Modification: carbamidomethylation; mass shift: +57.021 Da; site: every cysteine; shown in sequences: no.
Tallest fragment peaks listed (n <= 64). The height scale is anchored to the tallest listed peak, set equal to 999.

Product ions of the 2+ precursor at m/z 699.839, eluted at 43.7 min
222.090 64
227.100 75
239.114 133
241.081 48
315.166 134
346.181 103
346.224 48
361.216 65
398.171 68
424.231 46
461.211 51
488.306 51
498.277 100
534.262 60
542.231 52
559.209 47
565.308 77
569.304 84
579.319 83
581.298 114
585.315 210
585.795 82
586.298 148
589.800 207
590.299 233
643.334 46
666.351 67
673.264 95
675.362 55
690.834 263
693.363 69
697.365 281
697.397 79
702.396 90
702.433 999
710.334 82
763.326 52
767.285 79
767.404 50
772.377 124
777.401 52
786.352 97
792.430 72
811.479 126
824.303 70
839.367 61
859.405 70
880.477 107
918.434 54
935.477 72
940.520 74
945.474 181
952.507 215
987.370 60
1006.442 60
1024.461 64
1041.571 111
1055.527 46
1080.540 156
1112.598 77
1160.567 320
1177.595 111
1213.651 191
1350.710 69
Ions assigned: {"239.11": "b2+", "488.31": "y4+", "690.83": "precursor-H2O++", "1006.44": "b8-H2O+", "1024.46": "b8+", "1160.57": "y9+"}
Top candidate: HTPEEWMLLDK
Reliability: 0.90
Lower-ranked matches: none in contention
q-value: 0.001
Neutral mass: 1397.663 Da
Order taken from the database: H1-T2, P3-M7, L9-K11

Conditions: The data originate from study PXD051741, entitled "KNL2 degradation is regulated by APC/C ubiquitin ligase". The sample originates from Arabidopsis thaliana. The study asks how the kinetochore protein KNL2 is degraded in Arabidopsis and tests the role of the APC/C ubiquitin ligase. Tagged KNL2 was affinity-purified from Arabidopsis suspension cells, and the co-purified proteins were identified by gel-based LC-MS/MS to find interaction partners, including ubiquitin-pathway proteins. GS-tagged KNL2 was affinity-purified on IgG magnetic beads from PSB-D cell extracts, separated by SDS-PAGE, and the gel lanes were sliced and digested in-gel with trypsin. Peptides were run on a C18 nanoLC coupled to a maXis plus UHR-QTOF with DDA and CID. Conditions of this sample: extract: IgG bead affinity purification, in-gel tryptic digest. Proteins were cut into peptides with trypsin. Analysis was carried out on maXis.